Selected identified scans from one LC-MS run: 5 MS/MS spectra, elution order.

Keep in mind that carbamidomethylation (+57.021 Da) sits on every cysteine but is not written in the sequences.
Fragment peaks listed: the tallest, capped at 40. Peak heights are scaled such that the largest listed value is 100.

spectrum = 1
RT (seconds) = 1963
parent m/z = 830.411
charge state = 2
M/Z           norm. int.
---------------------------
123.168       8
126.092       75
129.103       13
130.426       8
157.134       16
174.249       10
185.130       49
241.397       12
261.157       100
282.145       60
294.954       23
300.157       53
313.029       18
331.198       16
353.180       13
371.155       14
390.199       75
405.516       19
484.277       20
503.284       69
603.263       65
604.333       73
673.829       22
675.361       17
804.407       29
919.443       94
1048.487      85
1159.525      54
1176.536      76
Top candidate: LAEK[Acetyl]QEDEATLENK
How sure: 90%
Next best: [Acetyl]-LAEKQEDEATLENK (confidence 5%)
The doubt is over which residue is modified.
Order not fixed by the main ion series: L1-A2, N13-K14
Peak identities for the first candidate:
m/z 261.157: y(2)
m/z 919.443: y(8)
m/z 1048.487: y(9)
m/z 1176.536: y(10)
m/z 390.199: y(3)
m/z 126.092: immonium K(ac)-NH3
m/z 604.333: y(5)
m/z 503.284: y(4)
m/z 282.145: int EK[Acetyl]-H2O
m/z 1159.525: y(10)-NH3
m/z 300.157: int EK[Acetyl]
m/z 185.130: b(2)
m/z 804.407: y(7)
m/z 673.829: y(11)(2+)
m/z 484.277: b(4)
m/z 675.361: y(6)
m/z 157.134: a(2)
m/z 129.103: y(1)-H2O

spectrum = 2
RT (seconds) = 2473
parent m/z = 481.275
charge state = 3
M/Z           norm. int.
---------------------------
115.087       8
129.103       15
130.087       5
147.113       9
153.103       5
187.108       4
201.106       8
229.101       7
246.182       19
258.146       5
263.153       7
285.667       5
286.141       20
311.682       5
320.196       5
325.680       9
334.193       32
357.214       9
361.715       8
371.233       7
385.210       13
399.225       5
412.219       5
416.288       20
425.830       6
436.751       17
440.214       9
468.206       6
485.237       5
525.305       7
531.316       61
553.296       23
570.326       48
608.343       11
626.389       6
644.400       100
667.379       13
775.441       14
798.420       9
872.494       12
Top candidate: IKDVNPMIN[Deamidated]GIVK
How sure: 99%
Order not fixed by the main ion series: I1-D3, V4-N5, G10-I11
Peak identities:
m/z 644.400: y(6)
m/z 531.316: y(5)
m/z 570.326: b(5)
m/z 334.193: b(6)(2+)
m/z 553.296: b(5)-NH3
m/z 416.288: y(4)
m/z 286.141: int IN[Deamidated]G
m/z 246.182: y(2)
m/z 436.751: y(8)(2+)
m/z 129.103: y(1)-H2O
m/z 775.441: y(7)
m/z 667.379: b(6)
m/z 385.210: int N[Deamidated]GIV
m/z 872.494: y(8)
m/z 147.113: y(1)
m/z 798.420: b(7)
m/z 325.680: b(6)-NH3(2+)
m/z 357.214: b(3)
m/z 201.106: int PM-CO
m/z 229.101: int PM
m/z 399.225: int IN[Deamidated]GI
m/z 130.087: y(1)-NH3
m/z 285.667: b(5)(2+)

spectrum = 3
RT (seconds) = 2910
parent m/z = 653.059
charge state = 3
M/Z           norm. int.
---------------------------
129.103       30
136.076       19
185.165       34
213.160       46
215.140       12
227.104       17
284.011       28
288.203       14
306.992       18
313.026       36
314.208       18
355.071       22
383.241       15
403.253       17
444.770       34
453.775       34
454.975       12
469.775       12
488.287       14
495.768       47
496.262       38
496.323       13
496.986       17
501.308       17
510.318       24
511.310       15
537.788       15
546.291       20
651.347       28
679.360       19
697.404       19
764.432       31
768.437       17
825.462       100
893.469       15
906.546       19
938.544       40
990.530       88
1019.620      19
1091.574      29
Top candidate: KVVVHLETILGASVQHVK
How sure: 90%
Order not fixed by the main ion series: K1-E7, S13-Q15, H16-K18
Peak identities:
m/z 825.462: y(8)
m/z 938.544: y(9)
m/z 453.775: b(8)(2+)
m/z 444.770: b(8)-H2O(2+)
m/z 129.103: y(1)-H2O
m/z 510.318: b(9)(2+)
m/z 697.404: y(6)
m/z 906.546: b(8)
m/z 1019.620: b(9)
m/z 501.308: b(9)-H2O(2+)
m/z 403.253: b(7)(2+)
m/z 768.437: y(7)
m/z 383.241: y(3)
m/z 469.775: y(9)(2+)

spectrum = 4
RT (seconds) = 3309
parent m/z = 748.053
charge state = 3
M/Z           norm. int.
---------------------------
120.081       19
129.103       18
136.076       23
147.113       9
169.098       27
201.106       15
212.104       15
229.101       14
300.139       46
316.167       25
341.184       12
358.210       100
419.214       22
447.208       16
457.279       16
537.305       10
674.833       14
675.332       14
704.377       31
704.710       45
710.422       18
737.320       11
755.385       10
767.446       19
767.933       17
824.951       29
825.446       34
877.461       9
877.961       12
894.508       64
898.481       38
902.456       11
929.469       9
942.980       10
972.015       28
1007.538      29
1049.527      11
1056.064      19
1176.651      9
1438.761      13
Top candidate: MPAFFN[Deamidated]GIFGHKPSPGVVPNK
How sure: 99%
Order not fixed by the main ion series: N6-K12, P13-S14, P15-V17, P19-N20
Peak identities:
m/z 358.210: y(3)
m/z 894.508: y(9)
m/z 300.139: b(3)
m/z 704.710: y(20)(3+) M+1
m/z 898.481: y(17)(2+)
m/z 825.446: y(16)(2+) M+1
m/z 704.377: y(20)(3+)
m/z 1007.538: y(19)(2+)
m/z 824.951: y(16)(2+)
m/z 972.015: y(18)(2+)
m/z 169.098: int PA
m/z 316.167: int PAF
m/z 419.214: a(4)
m/z 120.081: immonium F
m/z 1056.064: y(20)(2+)
m/z 129.103: y(1)-H2O
m/z 710.422: y(7)
m/z 457.279: y(4)
m/z 447.208: b(4)
m/z 201.106: a(2)
m/z 212.104: int PN
m/z 229.101: b(2)
m/z 675.332: b(12)(2+) M+1
m/z 674.833: b(12)(2+)
m/z 341.184: y(3)-NH3
m/z 942.980: b(18)(2+)
m/z 537.305: int PSPGVV
m/z 147.113: y(1)

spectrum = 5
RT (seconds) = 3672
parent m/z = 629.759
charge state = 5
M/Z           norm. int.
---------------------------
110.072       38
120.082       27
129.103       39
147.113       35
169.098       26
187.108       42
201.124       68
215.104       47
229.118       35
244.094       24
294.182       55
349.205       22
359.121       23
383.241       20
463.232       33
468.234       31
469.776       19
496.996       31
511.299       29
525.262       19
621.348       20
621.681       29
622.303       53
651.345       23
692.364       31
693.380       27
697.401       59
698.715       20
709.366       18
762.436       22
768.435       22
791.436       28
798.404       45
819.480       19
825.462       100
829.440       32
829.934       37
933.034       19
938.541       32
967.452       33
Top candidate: VDQDLIM[Oxidation]TQKKVVVHLETILGASVQHVK
How sure: 90%
Order not fixed by the main ion series: V1-D2, Q3-T18, S23-V24, H26-V27
Peak identities:
m/z 825.462: y(8)
m/z 697.401: y(6)
m/z 215.104: b(2)
m/z 187.108: a(2)
m/z 129.103: y(1)-H2O
m/z 110.072: immonium H
m/z 147.113: y(1)
m/z 938.541: y(9)
m/z 511.299: y(4)
m/z 359.121: int DQD
m/z 768.435: y(7)
m/z 349.205: y(6)(2+)
m/z 698.715: b(18)(3+)
m/z 383.241: y(3)
m/z 469.776: y(9)(2+)

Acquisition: Origin (species): Homo sapiens. Proteins were cut into peptides with trypsin. Fragmentation type: HCD.